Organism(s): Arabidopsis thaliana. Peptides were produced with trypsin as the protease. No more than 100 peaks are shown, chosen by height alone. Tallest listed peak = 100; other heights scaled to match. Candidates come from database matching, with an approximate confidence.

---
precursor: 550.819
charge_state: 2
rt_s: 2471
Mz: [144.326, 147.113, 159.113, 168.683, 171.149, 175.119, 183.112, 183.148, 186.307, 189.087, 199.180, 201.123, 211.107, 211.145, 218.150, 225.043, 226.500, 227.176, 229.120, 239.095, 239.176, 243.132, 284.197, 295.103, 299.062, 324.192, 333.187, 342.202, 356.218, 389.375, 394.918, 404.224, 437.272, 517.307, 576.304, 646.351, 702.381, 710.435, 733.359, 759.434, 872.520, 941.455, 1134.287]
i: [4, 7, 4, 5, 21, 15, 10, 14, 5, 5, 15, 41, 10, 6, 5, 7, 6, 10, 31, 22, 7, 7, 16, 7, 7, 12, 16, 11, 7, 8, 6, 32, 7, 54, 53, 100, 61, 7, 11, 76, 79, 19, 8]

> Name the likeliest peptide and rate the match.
{"EVLLELAASR": "99%"}

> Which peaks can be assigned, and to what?
y1 at 175.119 | LL-CO internal at 199.180 | a2 at 201.123 | b2-H2O at 211.107 | LL internal at 227.176 | b2 at 229.120 | LE internal at 243.132 | b3-H2O at 324.192 | y3 at 333.187 | b3 at 342.202 | LLE internal at 356.218 | y4 at 404.224 | b4-H2O at 437.272 | y5 at 517.307 | y6 at 646.351 | y7 at 759.434 | y8 at 872.520